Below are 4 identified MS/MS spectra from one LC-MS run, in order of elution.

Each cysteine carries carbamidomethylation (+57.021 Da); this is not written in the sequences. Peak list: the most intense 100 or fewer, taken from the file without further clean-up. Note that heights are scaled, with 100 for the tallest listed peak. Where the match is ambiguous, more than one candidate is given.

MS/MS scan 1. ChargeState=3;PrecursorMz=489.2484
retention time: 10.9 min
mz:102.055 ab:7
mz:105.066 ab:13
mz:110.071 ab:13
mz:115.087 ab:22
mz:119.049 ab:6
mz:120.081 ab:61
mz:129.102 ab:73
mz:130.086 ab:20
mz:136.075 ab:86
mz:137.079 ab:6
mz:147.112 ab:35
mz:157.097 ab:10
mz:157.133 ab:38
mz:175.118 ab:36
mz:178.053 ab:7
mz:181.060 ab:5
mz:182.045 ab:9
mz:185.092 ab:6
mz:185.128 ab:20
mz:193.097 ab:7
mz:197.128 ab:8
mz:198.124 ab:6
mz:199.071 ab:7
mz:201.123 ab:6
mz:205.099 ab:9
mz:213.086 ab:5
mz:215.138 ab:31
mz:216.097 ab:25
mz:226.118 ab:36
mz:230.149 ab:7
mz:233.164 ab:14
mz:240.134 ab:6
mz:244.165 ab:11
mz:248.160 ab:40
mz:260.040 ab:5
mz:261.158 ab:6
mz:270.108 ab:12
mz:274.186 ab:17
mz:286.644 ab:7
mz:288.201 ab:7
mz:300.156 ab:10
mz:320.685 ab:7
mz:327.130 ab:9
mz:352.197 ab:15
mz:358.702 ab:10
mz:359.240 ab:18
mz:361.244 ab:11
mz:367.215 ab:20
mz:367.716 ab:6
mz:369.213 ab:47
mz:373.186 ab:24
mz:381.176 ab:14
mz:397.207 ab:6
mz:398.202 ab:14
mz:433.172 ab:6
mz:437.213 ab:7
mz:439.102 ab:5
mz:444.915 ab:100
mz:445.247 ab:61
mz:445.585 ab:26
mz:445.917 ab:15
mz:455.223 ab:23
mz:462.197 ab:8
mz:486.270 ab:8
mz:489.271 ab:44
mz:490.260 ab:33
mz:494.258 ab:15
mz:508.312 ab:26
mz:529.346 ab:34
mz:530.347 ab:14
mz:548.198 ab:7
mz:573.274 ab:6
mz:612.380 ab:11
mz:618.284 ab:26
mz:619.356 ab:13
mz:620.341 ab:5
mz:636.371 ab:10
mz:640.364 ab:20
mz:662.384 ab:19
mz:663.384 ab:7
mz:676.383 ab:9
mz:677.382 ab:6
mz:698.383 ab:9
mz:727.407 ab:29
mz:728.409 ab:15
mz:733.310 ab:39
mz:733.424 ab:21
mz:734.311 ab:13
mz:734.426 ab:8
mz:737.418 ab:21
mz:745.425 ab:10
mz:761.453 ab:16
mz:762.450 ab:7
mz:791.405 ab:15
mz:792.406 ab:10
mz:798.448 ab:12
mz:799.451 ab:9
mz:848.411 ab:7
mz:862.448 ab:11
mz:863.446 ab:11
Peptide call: KGPDGYDPQFITK
Posterior probability: 99%
Monoisotopic mass: 1464.7249 Da | Error: -1.0 ppm | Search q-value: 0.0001 | Species: Homo sapiens | Observed mass: 1464.723 Da
Peak identities: 147.112 (y1), 248.160 (y2), 361.244 (y3), 508.312 (y4), 636.371 (y5), 733.424 (y6), 367.215 (y6^2+), 398.202 (b4), 455.223 (b5), 618.284 (b6), 733.310 (b7), 129.102 (y1-H2O), 130.086 (y1-NH3), 230.149 (y2-H2O), 358.702 (y6-NH3^2+), 381.176 (b4-NH3), 437.213 (b5-H2O), 270.108 (internal-GPD), 327.130 (internal-GPDG), 373.186 (internal-PQF), 433.172 (internal-PDGY), 486.270 (internal-PQFI), 548.198 (internal-PDGYD), 120.081 (F immonium), 136.075 (Y immonium), 137.079 (Y immonium 13C), 367.716 (y6^2+ 13C), 734.311 (b7 13C), 734.426 (y6 13C)

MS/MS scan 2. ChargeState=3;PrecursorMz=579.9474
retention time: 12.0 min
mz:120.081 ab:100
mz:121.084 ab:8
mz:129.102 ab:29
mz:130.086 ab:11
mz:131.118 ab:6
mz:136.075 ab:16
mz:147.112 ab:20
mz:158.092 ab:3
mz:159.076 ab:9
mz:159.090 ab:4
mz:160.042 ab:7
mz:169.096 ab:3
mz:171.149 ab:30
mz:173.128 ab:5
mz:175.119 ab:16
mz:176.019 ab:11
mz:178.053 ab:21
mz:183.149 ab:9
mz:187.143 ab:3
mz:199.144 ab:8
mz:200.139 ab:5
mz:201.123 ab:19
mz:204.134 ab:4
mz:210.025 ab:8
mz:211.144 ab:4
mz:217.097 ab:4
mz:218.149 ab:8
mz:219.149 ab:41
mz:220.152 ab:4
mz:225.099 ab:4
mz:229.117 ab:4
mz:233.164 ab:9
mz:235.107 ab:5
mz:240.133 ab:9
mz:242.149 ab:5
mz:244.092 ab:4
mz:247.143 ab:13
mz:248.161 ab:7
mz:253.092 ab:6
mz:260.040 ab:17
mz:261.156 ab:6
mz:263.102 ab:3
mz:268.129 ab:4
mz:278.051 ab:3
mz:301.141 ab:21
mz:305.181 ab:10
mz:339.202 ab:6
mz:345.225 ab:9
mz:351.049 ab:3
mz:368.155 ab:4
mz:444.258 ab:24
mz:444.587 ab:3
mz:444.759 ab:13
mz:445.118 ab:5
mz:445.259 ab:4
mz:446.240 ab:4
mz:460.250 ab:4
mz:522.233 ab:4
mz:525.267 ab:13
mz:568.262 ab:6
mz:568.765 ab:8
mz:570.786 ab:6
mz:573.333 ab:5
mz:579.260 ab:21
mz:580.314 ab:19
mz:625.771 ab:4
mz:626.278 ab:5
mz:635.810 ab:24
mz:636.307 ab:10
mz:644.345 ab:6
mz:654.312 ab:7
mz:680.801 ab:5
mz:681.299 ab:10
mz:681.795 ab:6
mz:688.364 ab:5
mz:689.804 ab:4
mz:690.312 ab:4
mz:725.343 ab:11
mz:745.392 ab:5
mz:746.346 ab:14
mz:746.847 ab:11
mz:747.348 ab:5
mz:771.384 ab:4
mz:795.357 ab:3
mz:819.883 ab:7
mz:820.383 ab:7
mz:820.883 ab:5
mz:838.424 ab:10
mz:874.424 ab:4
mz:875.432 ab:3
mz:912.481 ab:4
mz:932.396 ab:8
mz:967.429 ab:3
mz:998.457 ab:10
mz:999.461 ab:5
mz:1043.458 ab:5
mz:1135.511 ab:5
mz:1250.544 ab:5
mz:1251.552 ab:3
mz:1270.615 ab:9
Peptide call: VFLQDHCLAEGYGTK
Posterior probability: 99%
Monoisotopic mass: 1736.8192 Da | Error: +0.7 ppm | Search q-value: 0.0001 | Species: Homo sapiens | Observed mass: 1736.820 Da
Peak identities: 147.112 (y1), 248.161 (y2), 305.181 (y3), 525.267 (y5), 654.312 (y6), 725.343 (y7), 838.424 (y8), 998.457 (y9), 1135.511 (y10), 568.262 (y10^2+), 1250.544 (y11), 625.771 (y11^2+), 689.804 (y12^2+), 746.346 (y13^2+), 819.883 (y14^2+), 247.143 (b2), 129.102 (y1-H2O), 130.086 (y1-NH3), 680.801 (y12-H2O^2+), 681.299 (y12-NH3^2+), 219.149 (a2), 159.076 (internal-GT), 225.099 (internal-DH-CO), 242.149 (internal-LQ), 244.092 (internal-QD), 253.092 (internal-DH), 120.081 (F immonium), 136.075 (Y immonium), 121.084 (F immonium 13C), 220.152 (a2 13C), 568.765 (y10^2+ 13C), 626.278 (y11^2+ 13C), 681.795 (y12-NH3^2+ 13C), 690.312 (y12^2+ 13C), 746.847 (y13^2+ 13C), 747.348 (y13^2+ 13C2), 820.383 (y14^2+ 13C), 820.883 (y14^2+ 13C2), 999.461 (y9 13C), 1251.552 (y11 13C)

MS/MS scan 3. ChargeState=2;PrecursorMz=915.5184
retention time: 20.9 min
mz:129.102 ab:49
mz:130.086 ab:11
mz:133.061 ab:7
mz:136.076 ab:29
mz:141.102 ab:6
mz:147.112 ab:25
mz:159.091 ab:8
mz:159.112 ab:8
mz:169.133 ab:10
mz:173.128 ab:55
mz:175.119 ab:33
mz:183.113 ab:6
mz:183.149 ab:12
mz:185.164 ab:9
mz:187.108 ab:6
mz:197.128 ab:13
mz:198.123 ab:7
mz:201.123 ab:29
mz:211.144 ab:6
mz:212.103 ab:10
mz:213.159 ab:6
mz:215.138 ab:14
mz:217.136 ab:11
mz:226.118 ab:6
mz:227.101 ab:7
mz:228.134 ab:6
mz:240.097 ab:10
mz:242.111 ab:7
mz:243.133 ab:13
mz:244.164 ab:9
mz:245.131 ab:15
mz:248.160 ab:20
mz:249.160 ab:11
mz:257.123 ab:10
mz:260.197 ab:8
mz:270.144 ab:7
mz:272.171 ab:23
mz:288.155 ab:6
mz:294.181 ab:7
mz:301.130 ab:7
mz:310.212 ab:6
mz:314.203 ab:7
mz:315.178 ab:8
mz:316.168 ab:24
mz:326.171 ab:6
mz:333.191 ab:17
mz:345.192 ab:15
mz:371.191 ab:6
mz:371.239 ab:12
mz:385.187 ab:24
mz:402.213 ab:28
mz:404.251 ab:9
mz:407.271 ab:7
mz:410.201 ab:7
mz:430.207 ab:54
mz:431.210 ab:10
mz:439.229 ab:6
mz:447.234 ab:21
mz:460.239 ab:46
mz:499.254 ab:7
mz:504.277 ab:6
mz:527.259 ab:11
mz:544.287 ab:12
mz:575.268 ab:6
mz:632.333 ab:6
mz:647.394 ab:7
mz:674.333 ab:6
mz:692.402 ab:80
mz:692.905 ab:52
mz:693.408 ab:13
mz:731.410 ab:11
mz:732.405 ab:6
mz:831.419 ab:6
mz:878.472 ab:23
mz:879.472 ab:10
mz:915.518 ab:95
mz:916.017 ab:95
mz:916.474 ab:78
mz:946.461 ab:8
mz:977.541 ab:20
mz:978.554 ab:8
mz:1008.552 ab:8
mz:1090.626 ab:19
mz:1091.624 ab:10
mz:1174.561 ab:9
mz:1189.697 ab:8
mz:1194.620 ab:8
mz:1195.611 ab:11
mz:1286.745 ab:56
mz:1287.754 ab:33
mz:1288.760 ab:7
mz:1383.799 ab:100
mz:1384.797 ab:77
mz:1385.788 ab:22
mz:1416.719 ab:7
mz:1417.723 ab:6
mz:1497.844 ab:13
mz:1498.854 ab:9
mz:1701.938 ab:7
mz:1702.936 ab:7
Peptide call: KGFNPPVLVFVQSIER
Posterior probability: 99%
Monoisotopic mass: 1829.0200 Da | Error: +1.3 ppm | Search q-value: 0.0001 | Species: Homo sapiens | Observed mass: 1829.022 Da
Peak identities: 175.119 (y1), 504.277 (y4), 632.333 (y5), 731.410 (y6), 878.472 (y7), 977.541 (y8), 1090.626 (y9), 1189.697 (y10), 1286.745 (y11), 1383.799 (y12), 692.402 (y12^2+), 1497.844 (y13), 1701.938 (y15), 333.191 (b3), 447.234 (b4), 544.287 (b5), 315.178 (b3-H2O), 316.168 (b3-NH3), 430.207 (b4-NH3), 527.259 (b5-NH3), 915.518 (prec^2+), 294.181 (internal-PPV), 310.212 (internal-PVL), 431.210 (b4-NH3 13C), 692.905 (y12^2+ 13C), 693.408 (y12^2+ 13C2), 879.472 (y7 13C), 916.017 (prec^2+ 13C), 1091.624 (y9 13C), 1287.754 (y11 13C), 1288.760 (y11 13C2), 1384.797 (y12 13C), 1498.854 (y13 13C), 1702.936 (y15 13C)

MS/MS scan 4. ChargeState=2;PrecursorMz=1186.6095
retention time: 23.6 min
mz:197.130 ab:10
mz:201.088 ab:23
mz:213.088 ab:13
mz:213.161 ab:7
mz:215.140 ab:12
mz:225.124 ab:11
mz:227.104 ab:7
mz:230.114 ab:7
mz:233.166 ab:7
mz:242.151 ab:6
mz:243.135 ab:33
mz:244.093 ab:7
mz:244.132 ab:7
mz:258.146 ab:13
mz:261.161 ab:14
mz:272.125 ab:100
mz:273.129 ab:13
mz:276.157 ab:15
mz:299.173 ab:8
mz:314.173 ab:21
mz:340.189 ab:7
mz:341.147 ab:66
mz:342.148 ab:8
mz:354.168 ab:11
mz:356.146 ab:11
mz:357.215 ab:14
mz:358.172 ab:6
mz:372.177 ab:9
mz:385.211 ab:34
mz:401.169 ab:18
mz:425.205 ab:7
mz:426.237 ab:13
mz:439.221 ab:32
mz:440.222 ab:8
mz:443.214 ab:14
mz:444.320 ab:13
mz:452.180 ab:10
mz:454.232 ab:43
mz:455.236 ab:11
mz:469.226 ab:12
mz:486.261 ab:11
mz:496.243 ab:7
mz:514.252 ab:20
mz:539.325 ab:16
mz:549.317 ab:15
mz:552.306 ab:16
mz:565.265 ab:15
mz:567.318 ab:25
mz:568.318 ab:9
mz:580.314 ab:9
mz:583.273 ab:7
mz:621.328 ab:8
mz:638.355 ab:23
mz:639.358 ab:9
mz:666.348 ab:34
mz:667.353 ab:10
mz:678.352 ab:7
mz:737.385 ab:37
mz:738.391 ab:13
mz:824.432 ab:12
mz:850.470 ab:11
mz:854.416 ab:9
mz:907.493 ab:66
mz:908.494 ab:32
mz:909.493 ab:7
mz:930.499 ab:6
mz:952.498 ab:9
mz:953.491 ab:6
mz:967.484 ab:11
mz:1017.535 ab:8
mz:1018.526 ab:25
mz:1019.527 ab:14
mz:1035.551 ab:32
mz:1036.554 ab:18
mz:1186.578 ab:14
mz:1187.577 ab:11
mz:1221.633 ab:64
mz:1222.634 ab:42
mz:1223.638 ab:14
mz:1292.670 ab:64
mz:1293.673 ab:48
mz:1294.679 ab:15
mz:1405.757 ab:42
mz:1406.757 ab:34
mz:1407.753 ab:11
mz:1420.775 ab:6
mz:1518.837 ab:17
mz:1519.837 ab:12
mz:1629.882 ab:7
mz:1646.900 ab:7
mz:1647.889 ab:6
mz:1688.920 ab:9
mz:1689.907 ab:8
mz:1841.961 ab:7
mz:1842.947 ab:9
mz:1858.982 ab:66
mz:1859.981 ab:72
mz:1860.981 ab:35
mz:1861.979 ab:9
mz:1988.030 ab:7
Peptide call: AAELEPDQLLAWQGLANLYEK
Posterior probability: 99%
Monoisotopic mass: 2371.2060 Da | Error: -0.6 ppm | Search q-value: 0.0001 | Species: Homo sapiens | Observed mass: 2371.204 Da
Peak identities: 276.157 (y2), 439.221 (y3), 552.306 (y4), 666.348 (y5), 737.385 (y6), 850.470 (y7), 907.493 (y8), 1035.551 (y9), 1221.633 (y10), 1292.670 (y11), 1405.757 (y12), 1518.837 (y13), 1646.900 (y14), 1858.982 (y16), 1988.030 (y17), 272.125 (b3), 385.211 (b4), 514.252 (b5), 967.484 (b9), 258.146 (y2-H2O), 1017.535 (y9-H2O), 1018.526 (y9-NH3), 1629.882 (y14-NH3), 1841.961 (y16-NH3), 496.243 (b5-H2O), 244.132 (a3), 357.215 (a4), 486.261 (a5), 201.088 (internal-AE), 213.088 (internal-PD), 215.140 (internal-EL-CO), 225.124 (internal-EL-H2O), 227.104 (internal-EP), 242.151 (internal-QL), 243.135 (internal-EL), 244.093 (internal-DQ), 299.173 (internal-QGL), 314.173 (internal-AEL), 340.189 (internal-LEP), 341.147 (internal-PDQ), 354.168 (internal-ELE-H2O), 372.177 (internal-ELE), 443.214 (internal-AELE), 454.232 (internal-PDQL), 567.318 (internal-PDQLL), 638.355 (internal-PDQLLA), 273.129 (b3 13C), 342.148 (internal-PDQ 13C), 440.222 (y3 13C), 455.236 (internal-PDQL 13C), 568.318 (internal-PDQLL 13C), 639.358 (internal-PDQLLA 13C), 667.353 (y5 13C), 738.391 (y6 13C), 908.494 (y8 13C), 909.493 (y8 13C2), 1019.527 (y9-NH3 13C), 1036.554 (y9 13C), 1222.634 (y10 13C), 1223.638 (y10 13C2), 1293.673 (y11 13C), 1294.679 (y11 13C2), 1406.757 (y12 13C), 1407.753 (y12 13C2), 1519.837 (y13 13C), 1859.981 (y16 13C), 1860.981 (y16 13C2), 1861.979 (y16 13C3)

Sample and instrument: Material from Homo sapiens was analysed. MG132-treated (6 h) 786-O cells lysed in NETN buffer; anti-WRNIP1 immunoprecipitation with protein A/G beads; SDS-PAGE, in-gel trypsin digestion; nanoLC (EASY-nLC 1000) on Q Exactive. Proteins were cut into peptides with trypsin. The measurements used Q Exactive HF as the mass spectrometer and HCD for fragmentation.